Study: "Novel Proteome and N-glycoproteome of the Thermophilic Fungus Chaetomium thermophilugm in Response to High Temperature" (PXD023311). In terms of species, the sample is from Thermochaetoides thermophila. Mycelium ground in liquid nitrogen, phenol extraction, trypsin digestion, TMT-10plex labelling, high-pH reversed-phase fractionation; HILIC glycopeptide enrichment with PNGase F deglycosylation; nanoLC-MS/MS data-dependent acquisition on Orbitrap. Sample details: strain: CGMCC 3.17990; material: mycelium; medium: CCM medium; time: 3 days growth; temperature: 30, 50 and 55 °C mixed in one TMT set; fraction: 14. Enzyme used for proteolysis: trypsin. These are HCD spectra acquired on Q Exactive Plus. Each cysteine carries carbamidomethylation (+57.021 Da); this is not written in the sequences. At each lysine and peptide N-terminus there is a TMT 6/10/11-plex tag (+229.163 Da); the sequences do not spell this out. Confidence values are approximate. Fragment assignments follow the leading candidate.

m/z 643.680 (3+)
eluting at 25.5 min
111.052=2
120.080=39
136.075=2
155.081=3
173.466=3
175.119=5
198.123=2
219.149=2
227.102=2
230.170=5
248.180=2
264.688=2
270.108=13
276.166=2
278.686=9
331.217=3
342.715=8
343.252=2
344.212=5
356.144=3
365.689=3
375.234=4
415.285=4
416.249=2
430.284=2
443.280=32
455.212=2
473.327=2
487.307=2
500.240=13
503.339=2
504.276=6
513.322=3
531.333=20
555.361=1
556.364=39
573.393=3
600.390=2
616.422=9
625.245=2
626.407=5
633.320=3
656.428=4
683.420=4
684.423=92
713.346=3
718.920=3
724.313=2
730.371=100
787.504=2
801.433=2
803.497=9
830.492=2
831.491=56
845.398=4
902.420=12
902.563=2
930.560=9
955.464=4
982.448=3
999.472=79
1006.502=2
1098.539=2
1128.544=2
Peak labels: {"y1": 175.119, "y2": 276.166, "y3": 375.234, "y4": 504.276, "y5": 633.320, "y6": 730.371, "y6^2": 365.689, "y7": 845.398, "y8": 902.420, "y9": 999.472, "y9^2": 500.240, "y10": 1098.539, "b1": 344.212, "b2": 443.280, "b3": 556.364, "b4": 684.423, "b5": 831.491, "b6": 930.560, "y6-NH3": 713.346, "y9-NH3": 982.448, "a2": 415.285, "a4": 656.428, "a5": 803.497, "a6": 902.563, "internal PG": 155.081, "internal PE": 227.102, "internal PGD": 270.108, "internal PEE": 356.144, "internal PEEV": 455.212, "internal PGDPEE": 625.245, "imm(F)": 120.080, "whole tag": 230.170}
Rank 1: NVIQFVPGDPEEVTR
Probability: 0.99
Modified residues: only the fixed ones
Chemical formula: C83[13C]4H138N21[15N]O27
Monoisotopic mass: 1928.0206 Da
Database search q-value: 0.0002
Protein's organism: Chaetomium thermophilum
Neutral mass: 1928.018 Da
Stretches of unproven order: none